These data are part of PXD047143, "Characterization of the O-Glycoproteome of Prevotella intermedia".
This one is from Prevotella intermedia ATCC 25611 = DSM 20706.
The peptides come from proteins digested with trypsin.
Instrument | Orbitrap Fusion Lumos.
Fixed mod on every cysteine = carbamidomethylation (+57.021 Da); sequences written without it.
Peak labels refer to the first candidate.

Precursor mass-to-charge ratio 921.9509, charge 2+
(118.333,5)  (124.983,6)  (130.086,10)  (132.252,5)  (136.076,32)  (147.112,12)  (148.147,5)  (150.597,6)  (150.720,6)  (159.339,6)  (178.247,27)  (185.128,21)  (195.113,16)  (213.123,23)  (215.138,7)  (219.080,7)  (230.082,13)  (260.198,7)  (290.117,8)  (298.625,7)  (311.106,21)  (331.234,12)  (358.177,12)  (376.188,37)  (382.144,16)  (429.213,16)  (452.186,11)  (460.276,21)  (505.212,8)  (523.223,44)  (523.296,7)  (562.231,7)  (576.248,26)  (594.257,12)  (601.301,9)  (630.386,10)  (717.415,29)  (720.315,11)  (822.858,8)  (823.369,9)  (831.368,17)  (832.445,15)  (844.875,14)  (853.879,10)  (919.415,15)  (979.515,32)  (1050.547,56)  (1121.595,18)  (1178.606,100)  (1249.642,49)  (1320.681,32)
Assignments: 147.112 -> y1 +K; 260.198 -> y2 +I; 331.234 -> y3 +A; 460.276 -> y4 +E; 630.386 -> y6 +GI; 717.415 -> y7 +S; 832.445 -> y8 +D; 979.515 -> y9 +F; 1050.547 -> y10 +A; 1121.595 -> y11 +A; 1178.606 -> y12 +G; 1249.642 -> y13 +A; 1320.681 -> y14 +A; 213.123 -> b2 +[+42.0106]-GL; 376.188 -> b3 +Y; 523.223 -> b4 +M[+15.9949]; 594.257 -> b5 +A; 130.086 -> y1-NH3; 195.113 -> b2-H2O; 358.177 -> b3-H2O; 505.212 -> b4-H2O; 576.248 -> b5-H2O; 601.301 -> b6-CH4SO; 185.128 -> a2; 219.080 -> internal-M[+15.9949]A; 290.117 -> internal-M[+15.9949]AA; 311.106 -> internal-YM[+15.9949]; 382.144 -> internal-YM[+15.9949]A; 136.076 -> imm. Y
Leading candidate: [+42.0106]-GLYM[+15.9949]AAGAAFDSGIEAIK, leaning
Precursor neutral mass: 1841.887 Da